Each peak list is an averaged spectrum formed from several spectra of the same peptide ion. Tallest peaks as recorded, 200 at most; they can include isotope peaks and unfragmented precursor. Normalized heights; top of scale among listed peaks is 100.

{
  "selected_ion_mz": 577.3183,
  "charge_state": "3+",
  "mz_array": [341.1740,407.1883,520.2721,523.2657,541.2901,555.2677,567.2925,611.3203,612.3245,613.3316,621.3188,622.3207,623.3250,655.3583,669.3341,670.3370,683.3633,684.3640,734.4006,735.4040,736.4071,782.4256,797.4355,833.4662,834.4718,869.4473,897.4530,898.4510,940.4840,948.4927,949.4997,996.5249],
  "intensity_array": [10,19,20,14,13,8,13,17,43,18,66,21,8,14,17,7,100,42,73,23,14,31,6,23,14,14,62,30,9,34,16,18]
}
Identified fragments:
341.17: b3
407.19: y3
520.27: y4
541.29: b5
555.27: int PDLSAA
612.32: b6
613.33: b6 13C
621.32: y5
622.32: y5 13C
623.33: y5 13C2
655.36: a7
683.36: b7
684.36: b7 13C
734.40: y6
735.40: y6 13C
736.41: y6 13C2
782.43: b8
833.47: y7
834.47: y7 13C
869.45: a9
897.45: b9
898.45: b9 13C
948.49: y8
949.50: y8 13C
996.52: b10
Call: KPDLSAAVDVITLMEK (very high)
Modifications: none | Formula: C76H132N18O25S | Calculated mass: 1728.9332 Da | Intensity explained: 90% | Backbone bonds with an ion: 10 of 15 | Stretches of unproven order: K1-D3, L4-S5, M14-K16

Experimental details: Sample: Zea mays. The fragments were produced by CID.